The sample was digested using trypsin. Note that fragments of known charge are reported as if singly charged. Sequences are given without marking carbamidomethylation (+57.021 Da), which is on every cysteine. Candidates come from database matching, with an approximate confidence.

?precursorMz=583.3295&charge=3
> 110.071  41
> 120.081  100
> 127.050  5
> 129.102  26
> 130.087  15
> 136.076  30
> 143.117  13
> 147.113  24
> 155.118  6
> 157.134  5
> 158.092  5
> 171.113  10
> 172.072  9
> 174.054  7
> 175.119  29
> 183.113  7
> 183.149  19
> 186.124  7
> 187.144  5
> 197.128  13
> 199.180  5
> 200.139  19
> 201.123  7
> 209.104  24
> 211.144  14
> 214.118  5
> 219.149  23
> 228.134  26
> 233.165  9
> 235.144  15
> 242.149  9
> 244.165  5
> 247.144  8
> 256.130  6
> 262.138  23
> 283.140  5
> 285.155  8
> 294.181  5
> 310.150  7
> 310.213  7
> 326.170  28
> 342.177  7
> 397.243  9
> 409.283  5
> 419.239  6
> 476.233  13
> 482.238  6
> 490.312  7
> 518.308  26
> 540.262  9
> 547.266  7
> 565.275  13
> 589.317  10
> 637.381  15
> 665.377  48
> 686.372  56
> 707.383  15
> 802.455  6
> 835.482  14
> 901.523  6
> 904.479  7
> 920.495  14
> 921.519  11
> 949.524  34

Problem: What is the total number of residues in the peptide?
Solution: 15 amino acid residues.

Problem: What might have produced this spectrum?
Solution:
  RYVVFLGNLPLDVDK [near certain, 99%]

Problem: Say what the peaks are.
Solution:
mz,ion
120.081,immonium F
686.372,y6
665.377,b5
949.524,b8
136.076,immonium Y
326.170,int(PLD)
518.308,b4
228.134,int(NL)
129.102,y1-H2O
147.113,y1
262.138,y2
219.149,int(VF-CO)
200.139,int(NL-CO)
183.149,int(LP-CO)
637.381,a5
130.087,y1-NH3
835.482,b7
211.144,int(LP)
143.117,int(LG-CO)
476.233,y4
589.317,y5
171.113,int(LG)
172.072,int(GN)
540.262,int(PLDVD)
247.144,int(VF)
285.155,int(LGN)
490.312,a4
419.239,b3

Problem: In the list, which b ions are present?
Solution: b3, b4, b5, b7 and b8.